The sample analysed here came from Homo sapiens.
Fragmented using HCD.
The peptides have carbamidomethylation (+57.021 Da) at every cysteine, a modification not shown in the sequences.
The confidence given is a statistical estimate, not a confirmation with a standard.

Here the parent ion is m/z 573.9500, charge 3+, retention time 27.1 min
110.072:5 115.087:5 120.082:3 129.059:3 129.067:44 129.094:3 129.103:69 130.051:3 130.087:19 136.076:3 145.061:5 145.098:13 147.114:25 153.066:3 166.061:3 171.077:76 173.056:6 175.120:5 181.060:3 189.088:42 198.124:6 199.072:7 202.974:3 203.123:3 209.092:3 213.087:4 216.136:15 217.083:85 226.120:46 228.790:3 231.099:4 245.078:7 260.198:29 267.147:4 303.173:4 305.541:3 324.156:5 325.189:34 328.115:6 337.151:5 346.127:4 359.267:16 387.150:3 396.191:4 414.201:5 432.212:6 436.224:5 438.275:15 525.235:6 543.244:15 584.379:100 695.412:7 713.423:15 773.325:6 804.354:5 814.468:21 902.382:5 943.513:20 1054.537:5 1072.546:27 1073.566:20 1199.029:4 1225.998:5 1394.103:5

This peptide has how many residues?
15 residues in total.

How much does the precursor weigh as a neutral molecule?
It is 1718.828 Da, since (m/z − 1.00728) × 3 gives that value.

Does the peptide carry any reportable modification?
The answer is no.

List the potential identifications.
TDESSKEETEPQVLK, 99%

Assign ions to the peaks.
{"129.103": "y1-H2O", "130.087": "y1-NH3", "147.114": "y1", "189.088": "a2", "198.124": "int. PQ-CO", "199.072": "b2-H2O", "213.087": "int. ET-H2O", "216.136": "int. SK", "217.083": "b2", "226.120": "int. PQ", "231.099": "int. ET", "245.078": "int. DE", "260.198": "y2", "325.189": "int. PQV", "328.115": "b3-H2O", "346.127": "b3", "359.267": "y3", "432.212": "int. ESSK", "438.275": "int. PQVL", "584.379": "y5", "695.412": "y6-H2O", "713.423": "y6", "814.468": "y7", "943.513": "y8", "1054.537": "y9-H2O"}

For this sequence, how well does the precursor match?
Calculated m/z: 573.9476; error: +4.1 ppm.